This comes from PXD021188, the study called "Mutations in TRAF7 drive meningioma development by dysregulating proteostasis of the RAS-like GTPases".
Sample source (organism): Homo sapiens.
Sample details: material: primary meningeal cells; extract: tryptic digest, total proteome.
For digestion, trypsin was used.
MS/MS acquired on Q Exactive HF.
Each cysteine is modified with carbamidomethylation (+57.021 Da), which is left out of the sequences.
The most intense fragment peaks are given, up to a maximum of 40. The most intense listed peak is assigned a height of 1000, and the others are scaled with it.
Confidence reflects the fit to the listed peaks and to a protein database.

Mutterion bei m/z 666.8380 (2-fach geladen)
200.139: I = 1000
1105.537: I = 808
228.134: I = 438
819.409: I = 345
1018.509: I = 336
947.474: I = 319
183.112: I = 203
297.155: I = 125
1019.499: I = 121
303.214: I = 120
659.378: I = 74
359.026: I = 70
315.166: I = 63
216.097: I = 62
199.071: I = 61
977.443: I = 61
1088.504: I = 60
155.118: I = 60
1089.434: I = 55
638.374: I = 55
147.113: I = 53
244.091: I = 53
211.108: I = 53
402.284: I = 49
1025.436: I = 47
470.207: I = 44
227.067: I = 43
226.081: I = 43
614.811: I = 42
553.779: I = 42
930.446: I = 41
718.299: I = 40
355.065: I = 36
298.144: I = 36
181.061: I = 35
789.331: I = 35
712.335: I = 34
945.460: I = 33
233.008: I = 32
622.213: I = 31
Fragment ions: 147.113 -> y_1 +K, 303.214 -> y_2 +R, 402.284 -> y_3 +V, 659.378 -> y_5 +QE, 819.409 -> y_6 +C, 947.474 -> y_7 +Q, 1018.509 -> y_8 +A, 1105.537 -> y_9 +S, 228.134 -> b_2 +NL, 315.166 -> b_3 +S, 930.446 -> y_7-NH3, 1088.504 -> y_9-NH3, 211.108 -> b_2-NH3, 297.155 -> b_3-H2O, 298.144 -> b_3-NH3, 200.139 -> a_2
Best candidate: NLSAQCQEVRK
Probability: 0.99
Mods: only the fixed ones | Formula: C53H93N19O19S | Matched intensity: 75% | Bond coverage: 8 of 10 | Protein match: Rho guanine nucleotide exchange factor 7 (ARHGEF7, Q14155) | Position in protein: 443-453 | Order not shown by the fragments: N1-L2, Q7-E8